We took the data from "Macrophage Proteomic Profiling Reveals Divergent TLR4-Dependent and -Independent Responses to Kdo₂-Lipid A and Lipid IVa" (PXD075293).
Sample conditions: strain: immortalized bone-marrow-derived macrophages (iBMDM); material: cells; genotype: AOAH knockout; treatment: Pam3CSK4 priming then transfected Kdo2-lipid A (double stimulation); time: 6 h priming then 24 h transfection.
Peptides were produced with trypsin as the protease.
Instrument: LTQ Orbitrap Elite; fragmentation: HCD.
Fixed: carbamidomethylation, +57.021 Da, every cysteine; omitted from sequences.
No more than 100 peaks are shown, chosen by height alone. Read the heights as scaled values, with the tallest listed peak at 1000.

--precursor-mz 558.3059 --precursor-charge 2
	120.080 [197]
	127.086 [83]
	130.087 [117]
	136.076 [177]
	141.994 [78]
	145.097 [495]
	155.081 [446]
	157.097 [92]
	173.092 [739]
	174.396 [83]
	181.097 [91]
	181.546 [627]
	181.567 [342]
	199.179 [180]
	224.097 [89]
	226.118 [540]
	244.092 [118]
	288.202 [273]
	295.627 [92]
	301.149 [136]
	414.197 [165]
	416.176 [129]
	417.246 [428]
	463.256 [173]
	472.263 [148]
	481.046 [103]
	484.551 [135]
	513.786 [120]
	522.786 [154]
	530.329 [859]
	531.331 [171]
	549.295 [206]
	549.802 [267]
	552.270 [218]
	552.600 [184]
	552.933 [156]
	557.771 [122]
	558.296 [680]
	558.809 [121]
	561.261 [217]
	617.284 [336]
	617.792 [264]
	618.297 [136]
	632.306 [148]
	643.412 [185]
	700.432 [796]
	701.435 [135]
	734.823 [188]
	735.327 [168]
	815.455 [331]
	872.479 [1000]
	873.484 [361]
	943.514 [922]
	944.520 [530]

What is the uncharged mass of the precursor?
In daltons, 1114.597, from (m/z − 1.00728) × 2.

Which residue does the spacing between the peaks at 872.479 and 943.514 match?
A gap of 71.035 fits alanine (A), residue mass 71.037.

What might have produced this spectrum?
ATAGDGLIELR [99%]

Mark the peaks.
145.10  a2
155.08  b2-H2O
173.09  b2
226.12  b3-H2O
244.09  AGD internal
288.20  y2
301.15  b4
416.18  b5
417.25  y3
463.26  y9-H2O^2+
472.26  y9^2+
513.79  y10-H2O^2+
522.79  y10^2+
530.33  y4
531.33  y4 isotope
549.30  parent-H2O^2+
549.80  parent-H2O^2+ isotope
643.41  y5
700.43  y6
701.44  y6 isotope
815.46  y7
872.48  y8
873.48  y8 isotope
943.51  y9
944.52  y9 isotope

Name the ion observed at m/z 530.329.
Peak m/z 530.329 -> y4: the last 4 residues (IELR), charge 1+.

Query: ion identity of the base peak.
The identity of the m/z 872.479 peak is y8: the last 8 residues (GDGLIELR), charge 1+.

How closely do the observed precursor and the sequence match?
The error is -0.9 ppm relative to the theoretical m/z of 558.3064.